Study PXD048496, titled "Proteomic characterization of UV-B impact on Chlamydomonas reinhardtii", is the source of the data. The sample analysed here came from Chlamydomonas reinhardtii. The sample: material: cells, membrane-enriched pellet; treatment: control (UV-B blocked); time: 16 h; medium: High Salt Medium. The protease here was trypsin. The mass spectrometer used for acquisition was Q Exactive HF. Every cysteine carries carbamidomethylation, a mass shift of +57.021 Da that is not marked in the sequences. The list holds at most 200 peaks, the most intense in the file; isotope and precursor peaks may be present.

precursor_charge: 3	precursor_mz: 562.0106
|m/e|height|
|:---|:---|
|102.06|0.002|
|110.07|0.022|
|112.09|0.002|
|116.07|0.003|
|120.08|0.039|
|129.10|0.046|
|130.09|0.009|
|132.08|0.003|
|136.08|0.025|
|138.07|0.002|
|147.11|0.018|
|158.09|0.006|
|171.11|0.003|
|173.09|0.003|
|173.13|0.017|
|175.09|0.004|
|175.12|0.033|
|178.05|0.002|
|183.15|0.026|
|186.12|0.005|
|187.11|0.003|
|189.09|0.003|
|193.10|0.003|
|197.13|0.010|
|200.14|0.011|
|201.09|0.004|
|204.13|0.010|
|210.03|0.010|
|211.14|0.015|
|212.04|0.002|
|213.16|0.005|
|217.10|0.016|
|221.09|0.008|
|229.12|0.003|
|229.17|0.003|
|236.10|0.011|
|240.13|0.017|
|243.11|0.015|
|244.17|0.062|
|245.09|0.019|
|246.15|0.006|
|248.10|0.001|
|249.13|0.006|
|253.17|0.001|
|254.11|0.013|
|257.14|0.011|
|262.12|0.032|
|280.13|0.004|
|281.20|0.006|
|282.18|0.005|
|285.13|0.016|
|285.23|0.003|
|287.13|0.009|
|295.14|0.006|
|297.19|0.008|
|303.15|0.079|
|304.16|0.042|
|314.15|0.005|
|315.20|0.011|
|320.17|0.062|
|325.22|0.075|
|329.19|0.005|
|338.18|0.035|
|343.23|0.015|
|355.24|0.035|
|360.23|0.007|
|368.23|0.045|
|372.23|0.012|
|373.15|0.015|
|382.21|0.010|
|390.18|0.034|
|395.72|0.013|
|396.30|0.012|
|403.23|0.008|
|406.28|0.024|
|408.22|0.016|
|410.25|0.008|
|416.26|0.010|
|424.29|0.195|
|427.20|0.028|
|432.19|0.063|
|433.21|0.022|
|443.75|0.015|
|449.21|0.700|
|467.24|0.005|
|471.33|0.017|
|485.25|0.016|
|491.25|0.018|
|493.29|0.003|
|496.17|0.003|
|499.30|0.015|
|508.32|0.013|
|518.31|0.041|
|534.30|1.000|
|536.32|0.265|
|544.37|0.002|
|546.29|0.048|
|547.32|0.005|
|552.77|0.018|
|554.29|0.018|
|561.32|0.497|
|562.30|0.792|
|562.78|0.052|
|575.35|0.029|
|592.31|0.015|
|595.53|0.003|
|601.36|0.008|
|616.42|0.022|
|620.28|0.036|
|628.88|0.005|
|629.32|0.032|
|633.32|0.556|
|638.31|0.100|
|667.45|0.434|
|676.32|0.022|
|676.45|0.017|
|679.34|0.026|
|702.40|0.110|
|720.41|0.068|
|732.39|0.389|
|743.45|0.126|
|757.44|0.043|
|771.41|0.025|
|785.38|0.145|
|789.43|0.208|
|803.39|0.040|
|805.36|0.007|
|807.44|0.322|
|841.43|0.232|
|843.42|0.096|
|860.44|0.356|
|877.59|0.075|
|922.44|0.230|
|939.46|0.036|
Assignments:
129.10 y1-H2O+
130.09 y1-NH3+
147.11 y1+
240.13 internal PAA
244.17 y2+
297.19 b3+
325.22 y3-H2O+
343.23 y3+
368.23 b4+
408.22 internal PAAPA
424.29 internal PVKV
443.75 b10-H2O++
471.33 y4+
508.32 a6+
518.31 b6-H2O+
536.32 b6+
667.45 y6+
702.40 b8-H2O+
720.41 b8+
789.43 b9-H2O+
807.44 b9+
877.59 y8+
Peptide candidates:
#1 KPAAPAPSSPLPVKVPK: 99%
Mods: none
Explained intensity: 23%
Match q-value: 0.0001
From protein: Uncharacterized protein (CHLRE_03g164000v5, A8IFN3)
Location: 106-122
Taxon: Chlamydomonas reinhardtii
Precursor neutral mass: 1683.010 Da
Stretches of unproven order: K1-A3, P5-A6, P7-S8, P10-L11, P12-V13